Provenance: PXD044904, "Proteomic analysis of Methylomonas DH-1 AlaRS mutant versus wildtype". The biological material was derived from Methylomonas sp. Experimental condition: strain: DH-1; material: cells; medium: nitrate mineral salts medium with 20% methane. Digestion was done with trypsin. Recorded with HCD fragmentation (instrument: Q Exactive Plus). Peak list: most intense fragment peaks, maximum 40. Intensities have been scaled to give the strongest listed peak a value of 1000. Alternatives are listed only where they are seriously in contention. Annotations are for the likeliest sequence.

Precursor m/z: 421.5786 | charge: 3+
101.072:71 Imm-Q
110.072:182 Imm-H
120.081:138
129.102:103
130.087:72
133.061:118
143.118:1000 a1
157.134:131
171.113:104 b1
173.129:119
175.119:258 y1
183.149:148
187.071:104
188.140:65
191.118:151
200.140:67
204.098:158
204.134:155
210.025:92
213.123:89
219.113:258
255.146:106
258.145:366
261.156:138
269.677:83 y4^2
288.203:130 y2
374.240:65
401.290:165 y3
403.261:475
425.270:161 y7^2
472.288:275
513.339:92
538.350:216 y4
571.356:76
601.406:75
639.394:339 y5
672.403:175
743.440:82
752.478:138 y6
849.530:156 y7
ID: [Carbamidomethyl]-IQDPLTHLIR
Probability correct: 90%
Not ruled out: -
Modifications: carbamidomethylation on the N-terminus
Elemental formula: C56H95N17O16
Precursor mass error: -0.2 ppm
Share of listed intensity explained: 44%
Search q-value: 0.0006
From protein: Chemotaxis protein CheA (A1356_13745, A0AA91DBK6)
Residues: 446-455
Neutral mass: 1261.714 Da